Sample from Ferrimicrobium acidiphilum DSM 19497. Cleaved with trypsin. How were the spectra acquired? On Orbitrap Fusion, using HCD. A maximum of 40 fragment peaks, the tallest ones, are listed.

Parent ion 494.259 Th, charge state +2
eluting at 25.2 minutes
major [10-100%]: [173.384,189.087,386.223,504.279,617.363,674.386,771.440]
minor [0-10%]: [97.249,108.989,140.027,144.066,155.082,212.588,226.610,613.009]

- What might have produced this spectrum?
  DTPGLEVTR
P(correct): 99%

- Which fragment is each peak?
  155.082 → PG internal
189.087 → a2+
386.223 → y7++
504.279 → y4+
617.363 → y5+
674.386 → y6+
771.440 → y7+

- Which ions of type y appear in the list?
  y4, y5, y6 and y7.

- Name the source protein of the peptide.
  Acyl-CoA dehydrogenase (mmgC5, A0A0D8FRJ7), residues 198 to 206.

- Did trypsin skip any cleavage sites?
  Missed cleavages: none.

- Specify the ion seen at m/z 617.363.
  It is y5+ at m/z 617.363: the last 5 residues (LEVTR), charge 1+.